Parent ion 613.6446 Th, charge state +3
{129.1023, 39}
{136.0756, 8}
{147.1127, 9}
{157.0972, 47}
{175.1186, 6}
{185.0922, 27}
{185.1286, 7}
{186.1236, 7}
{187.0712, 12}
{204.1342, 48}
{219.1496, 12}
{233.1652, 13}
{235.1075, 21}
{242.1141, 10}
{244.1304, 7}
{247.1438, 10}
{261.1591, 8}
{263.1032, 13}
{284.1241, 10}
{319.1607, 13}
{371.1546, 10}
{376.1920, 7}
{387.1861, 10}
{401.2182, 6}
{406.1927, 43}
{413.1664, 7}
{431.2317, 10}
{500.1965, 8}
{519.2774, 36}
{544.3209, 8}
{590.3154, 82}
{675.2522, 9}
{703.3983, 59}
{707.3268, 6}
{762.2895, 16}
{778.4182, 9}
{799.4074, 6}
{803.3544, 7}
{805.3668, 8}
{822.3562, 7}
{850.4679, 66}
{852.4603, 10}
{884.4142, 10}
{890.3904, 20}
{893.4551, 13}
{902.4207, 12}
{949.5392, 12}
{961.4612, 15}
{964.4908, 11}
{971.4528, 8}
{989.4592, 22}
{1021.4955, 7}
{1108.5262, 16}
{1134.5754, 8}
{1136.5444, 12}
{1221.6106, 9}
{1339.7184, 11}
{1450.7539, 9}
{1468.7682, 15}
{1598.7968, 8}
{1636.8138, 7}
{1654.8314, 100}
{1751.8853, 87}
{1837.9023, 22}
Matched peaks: 147.1127 y1 | 204.1342 y2 | 319.1607 y3 | 406.1927 y4 | 519.2774 y5 | 590.3154 y6 | 703.3983 y7 | 850.4679 y8 | 949.5392 y9 | 1339.7184 y12 | 1468.7682 y13 | 799.4074 y14 2+ | 1654.8314 y15 | 1751.8853 y16 | 185.0922 b2 | 242.1141 b3 | 371.1546 b4 | 500.1965 b5 | 762.2895 b7 | 890.3904 b8 | 989.4592 b9 | 129.1023 y1-H2O | 186.1236 y2-H2O | 1450.7539 y13-H2O | 1636.8138 y15-H2O | 971.4528 b9-H2O | 157.0972 a2 | 961.4612 a9 | 185.1286 int LA | 187.0712 int GE | 219.1496 int VF-CO | 233.1652 int FL-CO | 235.1075 int FD-CO | 244.1304 int DK | 247.1438 int VF | 261.1591 int FL | 263.1032 int FD | 284.1241 int PGE | 387.1861 int AISD | 413.1664 int PGEE
Best candidate: SPGEEFDKVFLAISDGK [very high, 99%]
PTMs: none | Precursor error: +1.2 ppm | Matched intensity: 81% | Backbone bonds with an ion: 15 of 16 | Observed mass: 1837.912 Da | Order not fixed by the main ion series: F6-D7

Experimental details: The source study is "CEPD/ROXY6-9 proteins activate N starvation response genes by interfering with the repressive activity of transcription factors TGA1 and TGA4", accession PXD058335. The sample was taken from Arabidopsis thaliana. For digestion, trypsin was used. Spectrometer: Q Exactive HF. The software merged each recognised isotope cluster into one peak at charge 1.